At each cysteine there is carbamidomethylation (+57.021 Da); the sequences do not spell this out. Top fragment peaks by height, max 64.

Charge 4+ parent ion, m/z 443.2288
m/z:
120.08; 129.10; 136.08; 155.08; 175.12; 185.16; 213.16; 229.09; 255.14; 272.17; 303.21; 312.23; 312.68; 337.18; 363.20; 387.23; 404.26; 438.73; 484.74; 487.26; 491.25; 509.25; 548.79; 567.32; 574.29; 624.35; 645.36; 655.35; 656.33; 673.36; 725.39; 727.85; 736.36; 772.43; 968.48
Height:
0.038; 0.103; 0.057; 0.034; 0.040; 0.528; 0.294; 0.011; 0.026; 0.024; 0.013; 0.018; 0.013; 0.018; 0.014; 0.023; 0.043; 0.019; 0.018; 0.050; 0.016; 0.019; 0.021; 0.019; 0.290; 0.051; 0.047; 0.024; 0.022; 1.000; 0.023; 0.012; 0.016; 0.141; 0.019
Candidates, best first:
1. QAVNNFKNETGYTKR: 0.99
Chemical formula: C76H120N24O25
Calculated mass: 1768.8856 Da
Share of listed intensity explained: 15%
Cleavages seen: 9 of 14
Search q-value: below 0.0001
Organism: Homo sapiens
Neutral mass: 1768.886 Da
Order not fixed by the main ion series: Q1-V3, N4-F6, N8-E9
Assignments:
- 120.08: F immonium
- 136.08: Y immonium
- 175.12: y1
- 303.21: y2
- 312.68: y5++
- 363.20: y6++
- 404.26: y3
- 438.73: prec-H2O++++
- 484.74: y8++
- 491.25: y12+++
- 509.25: b5-H2O
- 548.79: y9++
- 567.32: y4
- 624.35: y5
- 725.39: y6
- 727.85: y12-NH3++
- 736.36: y12++
- 968.48: y8

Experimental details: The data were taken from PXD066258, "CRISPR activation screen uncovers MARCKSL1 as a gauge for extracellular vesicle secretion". The material is from Homo sapiens. Digested with trypsin. Fragmentation | HCD.